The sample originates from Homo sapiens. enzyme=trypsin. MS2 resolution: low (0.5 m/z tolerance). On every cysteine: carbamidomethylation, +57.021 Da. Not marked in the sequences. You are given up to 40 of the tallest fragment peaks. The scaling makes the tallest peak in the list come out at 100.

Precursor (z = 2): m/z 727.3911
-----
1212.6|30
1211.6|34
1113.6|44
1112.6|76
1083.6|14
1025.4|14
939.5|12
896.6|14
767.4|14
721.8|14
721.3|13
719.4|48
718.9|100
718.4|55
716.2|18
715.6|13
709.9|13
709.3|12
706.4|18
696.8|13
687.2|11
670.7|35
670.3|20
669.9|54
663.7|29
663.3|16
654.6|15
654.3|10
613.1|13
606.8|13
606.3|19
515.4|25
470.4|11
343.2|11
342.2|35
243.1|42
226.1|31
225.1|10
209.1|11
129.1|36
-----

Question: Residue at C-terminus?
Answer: Lysine (K)

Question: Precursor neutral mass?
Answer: It is 1452.768 Da, since (m/z − 1.00728) × 2 gives that value.

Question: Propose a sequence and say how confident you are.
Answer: NKVSEEHDVLRK, 99%

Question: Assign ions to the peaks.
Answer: 1112.6 y9, 718.4 p-H2O++, 1113.6 y9 M+1, 243.1 b2, 129.1 y1-H2O, 342.2 b3, 1211.6 y10, 226.1 b2-NH3, 1212.6 y10 M+1, 515.4 y4, 670.3 b6-NH3 or y11++, 606.3 y10++, 654.6 b11++, 1025.4 y8, 767.4 y6, 896.6 y7, 939.5 b8, 687.2 b6, 470.4 b8++, 225.1 b2-H2O

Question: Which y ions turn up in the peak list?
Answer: y4, y6, y7, y8, y9 and y10.

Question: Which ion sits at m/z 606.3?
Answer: The signal at m/z 606.3 corresponds to y10++, namely the last 10 residues (VSEEHDVLRK), charge 2+.

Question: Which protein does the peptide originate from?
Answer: Hematopoietic lineage cell-specific protein (HCLS1, P14317), residues 59 to 70.

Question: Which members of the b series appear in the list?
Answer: b2, b3, b6, b8 and b11.